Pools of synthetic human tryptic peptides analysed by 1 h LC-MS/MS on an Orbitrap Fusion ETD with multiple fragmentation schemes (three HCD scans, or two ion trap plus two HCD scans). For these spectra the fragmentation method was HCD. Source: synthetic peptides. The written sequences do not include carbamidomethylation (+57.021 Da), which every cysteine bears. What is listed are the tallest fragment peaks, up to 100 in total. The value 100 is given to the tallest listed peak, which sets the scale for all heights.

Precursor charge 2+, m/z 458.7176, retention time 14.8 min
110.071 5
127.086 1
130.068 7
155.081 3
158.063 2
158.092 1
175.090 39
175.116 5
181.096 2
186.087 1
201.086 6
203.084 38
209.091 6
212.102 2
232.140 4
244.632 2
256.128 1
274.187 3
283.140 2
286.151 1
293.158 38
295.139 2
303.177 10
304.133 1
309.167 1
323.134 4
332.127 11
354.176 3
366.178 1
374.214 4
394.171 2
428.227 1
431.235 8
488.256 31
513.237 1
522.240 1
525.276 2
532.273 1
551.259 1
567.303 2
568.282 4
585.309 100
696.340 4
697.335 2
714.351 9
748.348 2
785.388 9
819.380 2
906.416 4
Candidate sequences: {"MAEPGGAAGR": "99%"}
Modified residues: none
Calculated mass: 915.4233 Da
Intensity explained: 84%
Measured neutral mass: 915.421 Da
Ions assigned: internal-PG-CO (127.086), internal-PG (155.081), y1-NH3 (158.092), a2 (175.090), internal-GGA (186.087), internal-AE (201.086), b2 (203.084), internal-PGG (212.102), y2 (232.140), y6++ (244.632), internal-PGGA (283.140), y3-NH3 (286.151), y7++ (293.158), y3 (303.177), a3 (304.133), b3 (332.127), internal-PGGAA (354.176), y4 (374.214), y5 (431.235), y6 (488.256), y7-NH3 (568.282), y7 (585.309), y8-H2O (696.340), y8 (714.351), y9 (785.388)